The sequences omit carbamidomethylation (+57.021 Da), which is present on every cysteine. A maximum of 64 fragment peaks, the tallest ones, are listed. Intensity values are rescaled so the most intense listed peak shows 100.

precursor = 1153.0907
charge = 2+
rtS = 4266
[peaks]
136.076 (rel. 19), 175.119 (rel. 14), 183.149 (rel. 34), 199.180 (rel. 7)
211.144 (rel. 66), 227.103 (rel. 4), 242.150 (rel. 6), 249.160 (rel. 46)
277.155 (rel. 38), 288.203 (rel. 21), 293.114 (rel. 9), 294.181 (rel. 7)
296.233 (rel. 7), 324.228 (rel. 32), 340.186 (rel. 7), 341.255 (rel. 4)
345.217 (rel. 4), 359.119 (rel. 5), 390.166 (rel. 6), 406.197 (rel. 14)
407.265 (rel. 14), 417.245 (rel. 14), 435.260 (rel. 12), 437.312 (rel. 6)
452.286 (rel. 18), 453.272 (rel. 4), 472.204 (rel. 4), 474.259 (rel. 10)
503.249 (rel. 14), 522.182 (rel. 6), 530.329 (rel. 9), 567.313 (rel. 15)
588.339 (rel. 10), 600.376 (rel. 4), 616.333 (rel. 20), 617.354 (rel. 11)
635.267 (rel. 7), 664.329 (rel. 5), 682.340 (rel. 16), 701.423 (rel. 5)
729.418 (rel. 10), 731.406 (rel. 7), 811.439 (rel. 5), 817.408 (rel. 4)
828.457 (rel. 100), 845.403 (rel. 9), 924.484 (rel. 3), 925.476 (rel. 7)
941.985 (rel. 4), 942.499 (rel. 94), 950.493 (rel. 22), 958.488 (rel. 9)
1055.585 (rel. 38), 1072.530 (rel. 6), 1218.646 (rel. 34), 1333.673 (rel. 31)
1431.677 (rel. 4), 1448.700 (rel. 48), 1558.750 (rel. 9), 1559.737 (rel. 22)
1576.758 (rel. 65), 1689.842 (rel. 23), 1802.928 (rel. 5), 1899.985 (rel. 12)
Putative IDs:
#1 LYEPLIQDDYINPNSLEIR 0.99
Theoretical neutral mass: 2304.1638 Da
Intensity explained: 88%
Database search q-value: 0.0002
Precursor neutral mass: 2304.167 Da
Residues the ladder does not order: L1-Y2, N14-S15
Peak labels:
* 175.12 = y1
* 288.20 = y2
* 417.25 = y3
* 530.33 = y4
* 731.41 = y6
* 828.46 = y7
* 942.50 = y8
* 1055.59 = y9
* 1218.65 = y10
* 1333.67 = y11
* 1448.70 = y12
* 1576.76 = y13
* 1689.84 = y14
* 1802.93 = y15
* 1899.99 = y16
* 950.49 = y16++
* 277.16 = b2
* 406.20 = b3
* 503.25 = b4
* 616.33 = b5
* 729.42 = b6
* 924.48 = y8-H2O
* 925.48 = y8-NH3
* 1431.68 = y12-NH3
* 1558.75 = y13-H2O
* 1559.74 = y13-NH3
* 941.99 = y16-NH3++
* 249.16 = a2
* 588.34 = a5
* 701.42 = a6
* 183.15 = PL-CO internal
* 211.14 = PL internal
* 227.10 = EP internal
* 242.15 = IQ internal
* 293.11 = YE internal
* 324.23 = PLI internal
* 340.19 = EPL internal
* 359.12 = QDD internal
* 390.17 = YEP internal
* 452.29 = PLIQ internal
* 453.27 = EPLI internal
* 472.20 = IQDD internal
* 522.18 = QDDY internal
* 567.31 = PLIQD internal
* 682.34 = PLIQDD internal
* 136.08 = imm. Y

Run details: Digestion protease: trypsin. Acquisition: HCD on Orbitrap Exploris 480.